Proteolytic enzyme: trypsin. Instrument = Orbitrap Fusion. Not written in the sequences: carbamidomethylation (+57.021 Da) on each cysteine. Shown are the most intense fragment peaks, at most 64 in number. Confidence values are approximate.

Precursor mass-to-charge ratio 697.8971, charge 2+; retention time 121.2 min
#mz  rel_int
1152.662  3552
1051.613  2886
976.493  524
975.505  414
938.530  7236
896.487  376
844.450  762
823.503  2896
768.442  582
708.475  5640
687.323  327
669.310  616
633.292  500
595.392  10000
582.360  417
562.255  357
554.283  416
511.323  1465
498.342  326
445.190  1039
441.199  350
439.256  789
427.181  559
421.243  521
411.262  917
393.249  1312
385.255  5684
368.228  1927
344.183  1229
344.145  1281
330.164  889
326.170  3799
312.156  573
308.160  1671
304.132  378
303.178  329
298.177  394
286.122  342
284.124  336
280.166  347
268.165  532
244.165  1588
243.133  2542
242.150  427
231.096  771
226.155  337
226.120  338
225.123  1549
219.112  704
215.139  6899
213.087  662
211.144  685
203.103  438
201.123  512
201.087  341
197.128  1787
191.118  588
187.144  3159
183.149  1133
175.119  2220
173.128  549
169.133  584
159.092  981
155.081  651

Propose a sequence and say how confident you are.
ELTIDDLPIPIR
Confidence in the match: 99%

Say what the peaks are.
175.119 [y1] | 183.149 [internal-LP-CO] | 211.144 [internal-LP] | 215.139 [a2] | 225.123 [b2-H2O] | 243.133 [b2] | 312.156 [internal-TID-H2O] | 326.170 [b3-H2O] | 330.164 [internal-TID] | 344.145 [internal-IDD] | 344.183 [b3] | 368.228 [y3-NH3] | 385.255 [y3] | 439.256 [b4-H2O] | 441.199 [internal-DDLP] | 445.190 [internal-TIDD] | 498.342 [y4] | 554.283 [b5-H2O] | 595.392 [y5] | 669.310 [b6-H2O] | 687.323 [b6] | 708.475 [y6] | 823.503 [y7] | 938.530 [y8] | 1051.613 [y9] | 1152.662 [y10]

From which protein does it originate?
Branched-chain amino acid ABC transporter, periplasmic branched-chain amino acid-binding protein (SPO3705, Q5LM59, Ruegeria pomeroyi), residues 378 to 389.

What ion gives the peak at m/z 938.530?
For m/z 938.530, the assignment is y8: the last 8 residues (DDLPIPIR), charge 1+.

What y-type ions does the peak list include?
y1, y3, y4, y5, y6, y7, y8, y9 and y10.